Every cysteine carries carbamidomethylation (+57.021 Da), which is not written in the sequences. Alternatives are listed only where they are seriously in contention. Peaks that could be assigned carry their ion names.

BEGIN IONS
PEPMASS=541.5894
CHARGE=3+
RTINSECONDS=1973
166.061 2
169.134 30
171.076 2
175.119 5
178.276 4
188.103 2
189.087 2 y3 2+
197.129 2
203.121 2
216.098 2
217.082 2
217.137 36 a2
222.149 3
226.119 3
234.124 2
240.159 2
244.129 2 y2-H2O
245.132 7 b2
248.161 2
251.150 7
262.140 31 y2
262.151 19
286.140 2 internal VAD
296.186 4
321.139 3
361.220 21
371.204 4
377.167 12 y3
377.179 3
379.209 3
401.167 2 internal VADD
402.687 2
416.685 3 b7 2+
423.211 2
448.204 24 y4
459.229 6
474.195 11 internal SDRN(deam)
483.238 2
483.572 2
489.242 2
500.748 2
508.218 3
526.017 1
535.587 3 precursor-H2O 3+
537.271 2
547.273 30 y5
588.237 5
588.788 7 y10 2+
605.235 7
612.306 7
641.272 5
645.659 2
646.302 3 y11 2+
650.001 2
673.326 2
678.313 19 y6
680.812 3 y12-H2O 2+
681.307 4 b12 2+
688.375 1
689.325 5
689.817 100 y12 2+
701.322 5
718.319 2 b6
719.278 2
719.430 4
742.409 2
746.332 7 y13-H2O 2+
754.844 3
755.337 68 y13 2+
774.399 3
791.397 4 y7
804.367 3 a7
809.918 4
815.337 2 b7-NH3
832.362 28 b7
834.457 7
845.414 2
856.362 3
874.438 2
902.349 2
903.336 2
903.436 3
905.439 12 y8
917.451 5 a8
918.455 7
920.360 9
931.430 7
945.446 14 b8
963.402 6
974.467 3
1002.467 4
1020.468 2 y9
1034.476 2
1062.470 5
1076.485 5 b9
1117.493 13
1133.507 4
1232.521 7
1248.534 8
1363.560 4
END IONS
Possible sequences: {"IMSDRN(deam)NLMVADDK": "secure"}
Formula: C65H111N19O25S2
Theoretical neutral mass: 1621.7440 Da
Mass error: +1.5 ppm
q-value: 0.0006
Source protein: DNA replication licensing factor MCM3 (MCM3, P24279)
Taxon: Saccharomyces cerevisiae
Measured neutral mass: 1621.746 Da
Residues whose order the peaks leave open: D13-K14

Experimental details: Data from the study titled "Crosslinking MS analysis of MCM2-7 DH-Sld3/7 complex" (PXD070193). The sample material stems from Saccharomyces cerevisiae. The sample: run type: fraction series; material: purified MCM2-7 double hexamer-Sld3/Sld7 protein complex; treatment: BS3 crosslinking; dose: 5 mM BS3; extract: tryptic peptides, size exclusion enriched crosslinked peptides; fraction: SEC fraction 10. Digestion protease: trypsin. Instrument used: Orbitrap Fusion Lumos.